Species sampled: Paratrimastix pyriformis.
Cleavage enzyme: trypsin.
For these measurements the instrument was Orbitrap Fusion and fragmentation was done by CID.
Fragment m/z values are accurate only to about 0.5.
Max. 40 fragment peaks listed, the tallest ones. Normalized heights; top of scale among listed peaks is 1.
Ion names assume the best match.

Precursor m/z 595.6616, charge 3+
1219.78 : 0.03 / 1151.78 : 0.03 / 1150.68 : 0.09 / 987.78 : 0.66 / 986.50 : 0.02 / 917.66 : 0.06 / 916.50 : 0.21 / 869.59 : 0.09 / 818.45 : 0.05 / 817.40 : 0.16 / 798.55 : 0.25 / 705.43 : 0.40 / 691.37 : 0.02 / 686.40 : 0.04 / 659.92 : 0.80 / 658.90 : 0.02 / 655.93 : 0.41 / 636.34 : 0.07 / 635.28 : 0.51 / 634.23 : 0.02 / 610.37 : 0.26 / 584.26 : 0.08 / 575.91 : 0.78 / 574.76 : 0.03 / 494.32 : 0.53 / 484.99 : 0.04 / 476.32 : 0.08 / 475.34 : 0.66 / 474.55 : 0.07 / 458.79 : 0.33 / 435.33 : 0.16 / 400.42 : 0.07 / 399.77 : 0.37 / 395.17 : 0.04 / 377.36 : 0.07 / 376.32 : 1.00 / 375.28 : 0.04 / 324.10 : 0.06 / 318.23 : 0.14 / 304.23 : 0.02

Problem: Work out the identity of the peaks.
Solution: {"y1": 376.32, "y2": 475.34, "y3": 635.28, "y3^2+": 318.23, "y4": 798.55, "y4^2+": 399.77, "y5": 869.59, "y5^2+": 435.33, "y6^2+": 484.99, "b4": 686.40, "b5": 817.40, "b6": 916.50, "b6^2+": 458.79, "b7": 987.78, "b7^2+": 494.32, "b8": 1150.68, "b8^2+": 575.91, "b9^2+": 655.93, "b10^2+": 705.43, "y1 13C": 377.36, "y2 13C": 476.32, "y3 13C": 636.34, "b5 13C": 818.45, "b6 13C": 917.66, "b8 13C": 1151.78}

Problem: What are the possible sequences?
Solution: [TMT6plex]-LIDDMVAYC[Carbamidomethyl]VK[TMT6plex]
P(correct): 99%

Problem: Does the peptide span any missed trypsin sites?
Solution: No missed cleavages.

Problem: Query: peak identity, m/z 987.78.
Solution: m/z 987.78: b7, the first 7 residues (LIDDMVA), charge 1+.

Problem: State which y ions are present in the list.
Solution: y1, y2, y3, y4, y5 and y6.

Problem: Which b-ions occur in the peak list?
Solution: b4, b5, b6, b7, b8, b9 and b10.